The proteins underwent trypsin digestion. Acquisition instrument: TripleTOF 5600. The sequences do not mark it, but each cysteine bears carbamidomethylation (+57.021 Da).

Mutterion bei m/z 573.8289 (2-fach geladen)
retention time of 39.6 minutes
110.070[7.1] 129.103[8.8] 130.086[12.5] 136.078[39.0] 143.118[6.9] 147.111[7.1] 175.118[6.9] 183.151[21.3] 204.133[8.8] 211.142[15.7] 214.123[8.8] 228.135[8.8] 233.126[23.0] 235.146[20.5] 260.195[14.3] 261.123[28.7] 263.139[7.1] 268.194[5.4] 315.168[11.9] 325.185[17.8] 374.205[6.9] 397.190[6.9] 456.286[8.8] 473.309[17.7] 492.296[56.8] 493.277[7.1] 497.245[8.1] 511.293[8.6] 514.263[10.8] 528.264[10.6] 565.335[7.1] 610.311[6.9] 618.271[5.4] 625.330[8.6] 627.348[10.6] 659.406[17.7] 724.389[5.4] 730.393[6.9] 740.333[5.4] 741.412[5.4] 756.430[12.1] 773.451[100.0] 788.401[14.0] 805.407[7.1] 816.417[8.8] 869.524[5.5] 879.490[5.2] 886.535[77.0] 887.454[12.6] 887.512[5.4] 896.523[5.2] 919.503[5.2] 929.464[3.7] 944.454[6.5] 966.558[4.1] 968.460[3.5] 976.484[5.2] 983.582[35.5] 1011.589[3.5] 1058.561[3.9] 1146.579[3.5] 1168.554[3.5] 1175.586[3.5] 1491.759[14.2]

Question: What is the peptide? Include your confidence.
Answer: YPINSVNVLK
Confidence in the match: secure, 99%

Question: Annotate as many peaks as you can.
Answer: 129.103 [y1-H2O], 130.086 [y1-NH3], 136.078 [immonium Y], 147.111 [y1], 211.142 [PI internal], 228.135 [IN internal], 233.126 [a2], 260.195 [y2], 261.123 [b2], 325.185 [PIN internal], 374.205 [b3], 456.286 [y4-NH3], 473.309 [y4], 492.296 [y9++], 625.330 [PINSVN internal], 659.406 [y6], 756.430 [y7-NH3], 773.451 [y7], 788.401 [b7], 869.524 [y8-NH3], 886.535 [y8], 887.454 [b8], 966.558 [y9-NH3], 983.582 [y9]